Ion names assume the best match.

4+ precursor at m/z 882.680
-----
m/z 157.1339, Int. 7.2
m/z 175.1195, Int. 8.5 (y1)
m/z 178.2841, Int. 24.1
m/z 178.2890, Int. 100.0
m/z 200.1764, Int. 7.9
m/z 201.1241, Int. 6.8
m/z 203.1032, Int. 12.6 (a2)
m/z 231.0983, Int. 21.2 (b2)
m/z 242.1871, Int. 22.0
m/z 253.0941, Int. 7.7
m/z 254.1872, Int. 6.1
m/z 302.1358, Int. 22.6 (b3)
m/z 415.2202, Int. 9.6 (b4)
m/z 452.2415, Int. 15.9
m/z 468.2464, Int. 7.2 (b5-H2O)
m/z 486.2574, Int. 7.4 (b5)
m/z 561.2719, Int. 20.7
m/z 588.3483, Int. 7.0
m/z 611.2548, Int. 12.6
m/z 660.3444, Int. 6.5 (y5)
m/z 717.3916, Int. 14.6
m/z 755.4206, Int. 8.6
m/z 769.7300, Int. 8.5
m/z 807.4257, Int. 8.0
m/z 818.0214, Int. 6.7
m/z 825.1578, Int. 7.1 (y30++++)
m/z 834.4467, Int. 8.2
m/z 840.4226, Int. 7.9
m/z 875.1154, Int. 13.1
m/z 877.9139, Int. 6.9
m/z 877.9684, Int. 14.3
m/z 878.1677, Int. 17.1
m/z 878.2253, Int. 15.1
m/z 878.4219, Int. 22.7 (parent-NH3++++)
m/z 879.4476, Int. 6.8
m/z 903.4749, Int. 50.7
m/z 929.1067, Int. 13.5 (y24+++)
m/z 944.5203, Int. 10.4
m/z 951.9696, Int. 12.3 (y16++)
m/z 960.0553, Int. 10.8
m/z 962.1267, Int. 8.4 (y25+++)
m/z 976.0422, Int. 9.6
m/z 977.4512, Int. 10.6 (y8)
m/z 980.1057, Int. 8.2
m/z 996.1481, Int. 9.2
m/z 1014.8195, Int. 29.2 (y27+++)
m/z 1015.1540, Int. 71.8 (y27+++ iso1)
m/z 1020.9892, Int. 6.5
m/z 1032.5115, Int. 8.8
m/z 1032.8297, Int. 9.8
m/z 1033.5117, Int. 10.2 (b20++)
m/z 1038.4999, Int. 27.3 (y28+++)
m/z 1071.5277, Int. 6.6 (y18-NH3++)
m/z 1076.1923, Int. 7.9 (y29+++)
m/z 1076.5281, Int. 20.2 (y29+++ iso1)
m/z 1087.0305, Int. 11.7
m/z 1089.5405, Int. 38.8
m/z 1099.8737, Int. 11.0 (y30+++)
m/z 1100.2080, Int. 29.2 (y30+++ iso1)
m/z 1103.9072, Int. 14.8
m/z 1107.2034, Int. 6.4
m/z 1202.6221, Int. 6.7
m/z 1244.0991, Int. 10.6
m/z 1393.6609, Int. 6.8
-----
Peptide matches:
  TEALAGTVANNPDDKQAQQLGEWLMADDKNQR: fairly confident, 90%
Formula: C147H235N45O54S | Theoretical neutral mass: 3526.6747 Da | Explained intensity: 39% | Backbone bonds with an ion: 11 of 31 | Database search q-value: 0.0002 | From protein: Isochorismate synthase MenF (menF, P38051) | Protein positions: 252-283 | Precursor neutral mass: 3526.691 Da | Residues whose order the peaks leave open: T1-E2, G6-T7, A9-Q16, A17-L20, G21-L24, M25-D27, D28-Q31

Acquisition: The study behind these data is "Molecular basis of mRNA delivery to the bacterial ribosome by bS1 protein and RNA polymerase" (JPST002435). The sample was sourced from Escherichia coli. The sample: fraction: peptide SEC fraction 6. Enzyme used for proteolysis: trypsin. Measured on Orbitrap Fusion Lumos (HCD).